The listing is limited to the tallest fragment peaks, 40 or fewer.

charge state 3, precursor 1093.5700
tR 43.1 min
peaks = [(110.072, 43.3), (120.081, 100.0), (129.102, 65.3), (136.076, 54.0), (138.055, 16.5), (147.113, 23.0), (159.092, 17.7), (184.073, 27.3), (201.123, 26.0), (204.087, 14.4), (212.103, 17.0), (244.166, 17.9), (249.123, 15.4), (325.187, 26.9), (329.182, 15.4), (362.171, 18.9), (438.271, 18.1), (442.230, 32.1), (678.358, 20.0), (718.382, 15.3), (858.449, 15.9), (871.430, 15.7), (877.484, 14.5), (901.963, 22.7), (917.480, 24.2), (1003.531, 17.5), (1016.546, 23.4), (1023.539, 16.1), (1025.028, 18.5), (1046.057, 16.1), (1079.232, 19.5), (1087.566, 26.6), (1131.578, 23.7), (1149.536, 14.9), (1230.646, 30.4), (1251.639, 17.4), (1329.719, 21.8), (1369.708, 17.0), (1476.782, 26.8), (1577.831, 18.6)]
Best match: [Carbamyl]-IDLGVHVDGFIANVAHTFVVDVAQGTQVTGR [fairly confident]
Modified residues: carbamylation on the N-terminus; Monoisotopic mass: 3277.6844 Da; Mass error: +1.2 ppm; Explained intensity: 61%; From protein: Proliferation-associated protein 2G4 (PA2G4, Q9UQ80); Order taken from the database: I1-G4, D8-H16, A23-Q24, G25-R31
Identified fragments:
718.382,y7
917.480,y9
1016.546,y10
1131.578,y11
1230.646,y12
1329.719,y13
1476.782,y14
1577.831,y15
1251.639,y24²⁺
1369.708,y26²⁺
442.230,b4
678.358,b6
901.963,b17²⁺
1025.028,b19²⁺
129.102,a1
1087.566,prec-H2O³⁺
201.123,int. VT
249.123,int. TF
329.182,int. TQV
110.072,imm H
120.081,imm F

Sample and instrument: Origin (species): Homo sapiens. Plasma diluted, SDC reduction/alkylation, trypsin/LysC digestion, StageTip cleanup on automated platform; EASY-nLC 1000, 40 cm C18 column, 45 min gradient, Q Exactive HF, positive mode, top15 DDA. Conditions of this sample: material: blood plasma; clinical group: obesity; extract: undepleted plasma digest. Protein cleavage by trypsin. Note that fragmentation was by HCD.